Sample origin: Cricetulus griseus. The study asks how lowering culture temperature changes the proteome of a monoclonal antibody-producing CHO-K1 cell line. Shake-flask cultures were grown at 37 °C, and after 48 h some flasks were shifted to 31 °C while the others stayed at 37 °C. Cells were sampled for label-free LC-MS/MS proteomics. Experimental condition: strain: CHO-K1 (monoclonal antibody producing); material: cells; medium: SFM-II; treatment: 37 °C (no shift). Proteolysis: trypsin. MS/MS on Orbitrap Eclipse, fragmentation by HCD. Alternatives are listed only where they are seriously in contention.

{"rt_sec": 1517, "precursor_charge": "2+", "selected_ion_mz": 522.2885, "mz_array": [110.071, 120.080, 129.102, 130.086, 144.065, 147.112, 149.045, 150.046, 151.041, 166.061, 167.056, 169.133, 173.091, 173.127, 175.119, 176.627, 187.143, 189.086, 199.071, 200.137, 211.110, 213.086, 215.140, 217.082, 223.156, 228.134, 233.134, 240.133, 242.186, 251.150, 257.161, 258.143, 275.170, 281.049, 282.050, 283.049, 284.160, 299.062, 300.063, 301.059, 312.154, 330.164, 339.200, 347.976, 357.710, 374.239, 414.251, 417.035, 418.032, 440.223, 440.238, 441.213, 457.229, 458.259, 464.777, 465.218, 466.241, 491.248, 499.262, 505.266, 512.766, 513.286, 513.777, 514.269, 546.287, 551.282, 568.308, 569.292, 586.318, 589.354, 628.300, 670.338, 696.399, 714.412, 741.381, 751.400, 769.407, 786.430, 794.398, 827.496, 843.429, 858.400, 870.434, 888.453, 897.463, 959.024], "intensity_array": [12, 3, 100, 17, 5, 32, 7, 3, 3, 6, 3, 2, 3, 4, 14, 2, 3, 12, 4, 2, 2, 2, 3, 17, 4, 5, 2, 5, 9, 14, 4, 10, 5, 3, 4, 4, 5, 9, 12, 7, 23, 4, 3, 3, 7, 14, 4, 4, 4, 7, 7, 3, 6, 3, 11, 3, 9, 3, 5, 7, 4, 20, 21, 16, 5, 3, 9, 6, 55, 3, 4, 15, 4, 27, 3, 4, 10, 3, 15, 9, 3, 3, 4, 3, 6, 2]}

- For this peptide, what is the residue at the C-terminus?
  Lysine, i.e. K.

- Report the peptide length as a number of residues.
  Length: 9 residues.

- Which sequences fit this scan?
  DTIKPDVQK
Certainty: secure, 99%

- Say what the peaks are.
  {"147.112": "y1", "275.170": "y2", "374.239": "y3", "586.318": "y5", "714.412": "y6", "357.710": "y6++", "827.496": "y7", "414.251": "y7++", "464.777": "y8++", "217.082": "b2", "330.164": "b3", "458.259": "b4", "670.338": "b6", "769.407": "b7", "897.463": "b8", "129.102": "y1-H2O", "130.086": "y1-NH3", "257.161": "y2-H2O", "258.143": "y2-NH3", "568.308": "y5-H2O", "569.292": "y5-NH3", "696.399": "y6-H2O", "199.071": "b2-H2O", "312.154": "b3-H2O", "751.400": "b7-H2O", "189.086": "a2", "513.286": "p-H2O++", "513.777": "p-NH3++", "187.143": "internal TI-CO", "200.137": "internal VQ-CO", "213.086": "internal PD", "215.140": "internal TI", "228.134": "internal VQ", "242.186": "internal IK"}

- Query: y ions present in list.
  y1, y2, y3, y5, y6, y7 and y8.

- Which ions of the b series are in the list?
  b2, b3, b4, b6, b7 and b8.

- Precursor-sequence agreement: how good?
  Error in ppm: -3.3 (calculated m/z 522.2902).

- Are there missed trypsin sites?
  There are none.